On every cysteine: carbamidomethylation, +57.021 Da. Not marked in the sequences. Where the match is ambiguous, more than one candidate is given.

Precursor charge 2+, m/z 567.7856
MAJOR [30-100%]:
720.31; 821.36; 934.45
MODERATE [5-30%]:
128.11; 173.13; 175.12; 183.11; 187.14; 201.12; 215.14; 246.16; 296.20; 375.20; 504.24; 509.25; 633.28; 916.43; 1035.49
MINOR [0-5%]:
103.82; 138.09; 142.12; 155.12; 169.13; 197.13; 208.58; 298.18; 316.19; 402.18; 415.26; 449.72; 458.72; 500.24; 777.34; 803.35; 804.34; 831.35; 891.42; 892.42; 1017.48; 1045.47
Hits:
1. VTLTSEEEAR	secure
Elemental formula: C46H79N13O20; Monoisotopic mass: 1133.5564 Da; Precursor mass error: +0.2 ppm; Matched intensity: 91%; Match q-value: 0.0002; Measured neutral mass: 1133.557 Da
Ions assigned: 821.36 y7, 934.45 y8, 720.31 y6, 173.13 a2, 201.12 b2, 1035.49 y9, 187.14 internal TL-CO, 183.11 b2-H2O, 296.20 b3-H2O, 504.24 y4, 246.16 y2, 633.28 y5, 215.14 internal TL, 916.43 y8-H2O, 509.25 y9-H2O(2+), 175.12 y1, 375.20 y3, 803.35 y7-H2O, 316.19 internal TLT, 1017.48 y9-H2O, 458.72 y8-H2O(2+), 298.18 internal TLT-H2O, 197.13 internal TL-H2O, 415.26 b4, 402.18 y7-H2O(2+), 804.34 y7-NH3

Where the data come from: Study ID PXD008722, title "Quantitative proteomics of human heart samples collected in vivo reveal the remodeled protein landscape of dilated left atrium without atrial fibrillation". The sample was sourced from Homo sapiens. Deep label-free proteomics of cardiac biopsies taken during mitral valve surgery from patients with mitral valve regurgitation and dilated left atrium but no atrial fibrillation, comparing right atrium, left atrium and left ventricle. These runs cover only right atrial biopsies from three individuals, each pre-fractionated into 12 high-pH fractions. Digestion of the proteins employed trypsin. These are HCD spectra acquired on Q Exactive.